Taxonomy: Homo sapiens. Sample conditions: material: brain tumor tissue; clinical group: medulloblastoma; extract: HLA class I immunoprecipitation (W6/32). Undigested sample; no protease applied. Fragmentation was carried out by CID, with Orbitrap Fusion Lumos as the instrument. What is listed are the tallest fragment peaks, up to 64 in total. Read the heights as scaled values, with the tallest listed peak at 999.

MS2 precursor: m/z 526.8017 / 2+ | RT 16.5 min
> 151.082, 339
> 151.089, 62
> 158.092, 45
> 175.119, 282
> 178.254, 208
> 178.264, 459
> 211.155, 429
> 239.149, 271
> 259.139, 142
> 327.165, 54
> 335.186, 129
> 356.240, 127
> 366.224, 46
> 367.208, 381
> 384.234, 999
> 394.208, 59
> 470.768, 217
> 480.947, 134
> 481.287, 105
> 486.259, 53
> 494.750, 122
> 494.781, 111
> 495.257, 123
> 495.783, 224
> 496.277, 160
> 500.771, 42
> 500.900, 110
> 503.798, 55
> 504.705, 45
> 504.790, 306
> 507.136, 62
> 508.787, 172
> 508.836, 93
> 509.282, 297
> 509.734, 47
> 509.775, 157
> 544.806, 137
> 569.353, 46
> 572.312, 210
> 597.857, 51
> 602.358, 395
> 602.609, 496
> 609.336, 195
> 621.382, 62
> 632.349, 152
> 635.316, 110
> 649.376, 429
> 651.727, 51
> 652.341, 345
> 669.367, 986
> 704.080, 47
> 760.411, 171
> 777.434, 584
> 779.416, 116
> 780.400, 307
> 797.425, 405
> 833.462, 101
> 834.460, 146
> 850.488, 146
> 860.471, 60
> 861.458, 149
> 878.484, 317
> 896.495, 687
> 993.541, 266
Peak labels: y1 = 175.12, y5 = 572.31, y6 = 669.37, y6²⁺ = 335.19, y7 = 797.43, y8 = 896.50, b3 = 384.23, b4 = 481.29, b6 = 649.38, b7 = 777.43, b8 = 878.48, y1-NH3 = 158.09, y2-NH3 = 259.14, y6-NH3 = 652.34, y7-H2O = 779.42, y7-NH3 = 780.40, b2-NH3 = 239.15, b3-H2O = 366.22, b3-NH3 = 367.21, b6-NH3 = 632.35, b7-NH3 = 760.41, b8-H2O = 860.47, b8-NH3 = 861.46, a3 = 356.24, a6 = 621.38, a8 = 850.49, int. QPPA = 394.21, int. PPAQT = 495.26
Sequences that fit: {"RVQPPAQTR": "99%"}
Theoretical neutral mass: 1051.5887 Da | Bonds covered: 7 of 8 | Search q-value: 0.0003 | Organism: Homo sapiens | Order not fixed by the main ion series: P5-A6